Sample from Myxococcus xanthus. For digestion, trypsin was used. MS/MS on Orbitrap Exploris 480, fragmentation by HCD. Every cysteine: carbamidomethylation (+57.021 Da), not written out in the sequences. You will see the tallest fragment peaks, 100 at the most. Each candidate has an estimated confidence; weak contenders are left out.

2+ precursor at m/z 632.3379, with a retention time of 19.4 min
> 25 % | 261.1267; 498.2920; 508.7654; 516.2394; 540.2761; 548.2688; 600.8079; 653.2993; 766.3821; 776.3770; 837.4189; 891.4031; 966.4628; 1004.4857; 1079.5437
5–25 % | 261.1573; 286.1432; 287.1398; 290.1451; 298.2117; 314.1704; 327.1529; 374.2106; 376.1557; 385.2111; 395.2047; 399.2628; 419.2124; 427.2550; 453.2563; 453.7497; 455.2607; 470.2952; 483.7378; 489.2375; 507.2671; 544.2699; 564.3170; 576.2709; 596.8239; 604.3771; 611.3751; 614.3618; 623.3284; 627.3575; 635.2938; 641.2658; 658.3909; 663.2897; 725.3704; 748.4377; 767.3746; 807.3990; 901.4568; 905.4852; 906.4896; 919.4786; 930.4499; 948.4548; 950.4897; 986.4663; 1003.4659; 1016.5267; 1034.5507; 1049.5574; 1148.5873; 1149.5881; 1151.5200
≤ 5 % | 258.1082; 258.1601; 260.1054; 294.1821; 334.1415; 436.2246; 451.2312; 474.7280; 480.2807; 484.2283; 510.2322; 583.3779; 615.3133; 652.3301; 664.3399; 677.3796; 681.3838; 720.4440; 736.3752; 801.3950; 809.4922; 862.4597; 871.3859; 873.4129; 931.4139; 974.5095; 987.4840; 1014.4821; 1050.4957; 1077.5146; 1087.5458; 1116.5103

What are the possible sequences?
- ALLEAIHPEDR, probability 0.99

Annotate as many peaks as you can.
y2 (290.1451), b3 (298.2117), internal LEA (314.1704), y5 2+ (327.1529), y7 2+ (419.2124), b4 (427.2550), internal EAIH (451.2312), a5 (470.2952), y8-H2O 2+ (474.7280), b5-H2O (480.2807), y8 2+ (483.7378), b5 (498.2920), y4 (516.2394), y9 2+ (540.2761), a6 (583.3779), y10 2+ (596.8239), b6 (611.3751), prec-H2O 2+ (623.3284), y5-H2O (635.2938), y5 (653.2993), b7 (748.4377), y6 (766.3821), y7 (837.4189), y8-H2O (948.4548), y8 (966.4628), y9 (1079.5437)
Another precursor seems to contribute: IM[+15.9949]IDLDGTENK [z=2] - b2 (261.1267), y2 (261.1573), b3 (374.2106), b4 (489.2375), y5 (548.2688), y6 (663.2897), y7 (776.3770), y8 (891.4031), y9 (1004.4857), y10 (1151.5200)